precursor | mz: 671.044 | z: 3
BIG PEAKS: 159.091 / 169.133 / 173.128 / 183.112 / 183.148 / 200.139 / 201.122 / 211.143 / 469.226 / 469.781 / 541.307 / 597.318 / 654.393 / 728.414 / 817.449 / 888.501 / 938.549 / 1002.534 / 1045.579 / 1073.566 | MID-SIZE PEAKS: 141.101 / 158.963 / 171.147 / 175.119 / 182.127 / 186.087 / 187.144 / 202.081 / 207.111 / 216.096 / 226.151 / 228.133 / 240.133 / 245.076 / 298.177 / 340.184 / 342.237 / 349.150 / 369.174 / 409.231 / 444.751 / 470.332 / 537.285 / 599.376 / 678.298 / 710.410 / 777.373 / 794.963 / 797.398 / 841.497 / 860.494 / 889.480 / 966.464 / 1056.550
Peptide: SRPTVIYANAPIEEKPLI
Confidence in the match: 0.99
Chemical formula: C92H151N23O27
Matched intensity: 57%
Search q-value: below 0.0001
Protein: Protein PUN1 (PUN1, Q06991)
Protein positions: 246-263
Protein's organism: Saccharomyces cerevisiae
Measured neutral mass: 2010.110 Da
Labelled peaks:
int PTV: 298.177
int PIE: 340.184
y3: 342.237
int YAN: 349.150
b7++: 409.231
b8++: 444.751
int PIEE: 469.226
y8++: 469.781
y4: 470.332
b10++: 537.285
b5: 541.307
int PIEEK: 597.318
y5: 599.376
b6: 654.393
y6-H2O: 710.410
y6: 728.414
b7: 817.449
y7: 841.497
a8: 860.494
b8: 888.501
y8: 938.549
b9: 1002.534
a10: 1045.579
b10-NH3: 1056.550
b10: 1073.566

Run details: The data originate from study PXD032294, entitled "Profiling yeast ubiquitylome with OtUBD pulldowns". Biological source: Saccharomyces cerevisiae. Recorded for this sample: material: whole cell lysate, affinity pulldown eluate; medium: YPD; time: mid-exponential phase. Proteolysis: trypsin. Data were collected on Q Exactive.